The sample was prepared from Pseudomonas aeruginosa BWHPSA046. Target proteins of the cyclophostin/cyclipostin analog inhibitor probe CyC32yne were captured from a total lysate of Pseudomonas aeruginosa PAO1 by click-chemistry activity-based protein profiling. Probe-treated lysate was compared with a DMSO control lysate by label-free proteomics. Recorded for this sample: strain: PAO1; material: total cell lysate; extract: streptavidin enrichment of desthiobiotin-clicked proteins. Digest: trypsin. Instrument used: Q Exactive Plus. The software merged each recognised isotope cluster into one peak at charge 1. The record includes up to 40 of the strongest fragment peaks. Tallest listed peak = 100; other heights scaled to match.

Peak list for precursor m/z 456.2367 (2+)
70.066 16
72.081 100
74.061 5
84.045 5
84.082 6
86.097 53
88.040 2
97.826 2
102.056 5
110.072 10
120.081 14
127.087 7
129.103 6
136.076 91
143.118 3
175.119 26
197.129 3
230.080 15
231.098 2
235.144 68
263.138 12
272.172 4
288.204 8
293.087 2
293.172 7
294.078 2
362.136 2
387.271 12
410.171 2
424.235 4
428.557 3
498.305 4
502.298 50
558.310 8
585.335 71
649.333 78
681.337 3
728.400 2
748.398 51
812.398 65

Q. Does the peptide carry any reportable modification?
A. Yes, it bears oxidation on M3.

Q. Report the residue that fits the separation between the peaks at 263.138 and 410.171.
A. The residue mass of methionine (M) with oxidation is 147.035, which matches the gap of 147.033.

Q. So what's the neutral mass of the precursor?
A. Take the m/z, subtract 1.00728, multiply what remains by 2, and you get 910.459 Da.

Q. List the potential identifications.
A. {"VYM(ox)DVLR": "99%"}

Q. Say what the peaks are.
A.
y1: 175.119
y2: 288.204
y3: 387.271
y4: 502.298
y5: 649.333
y6: 812.398
b2: 263.138
b3: 410.171
y5-CH4SO: 585.335
y6-CH4SO: 748.398
a2: 235.144
prec-CH4SO++: 424.235
internal M(ox)DV: 362.136
imm(V): 72.081
imm(L/I): 86.097
imm(D): 88.040
imm(Y): 136.076

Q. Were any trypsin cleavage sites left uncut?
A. The peptide contains none.

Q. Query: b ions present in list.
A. b2 and b3.

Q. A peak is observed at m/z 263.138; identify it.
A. The signal at m/z 263.138 is annotated b2: the first 2 residues (VY), charge 1+.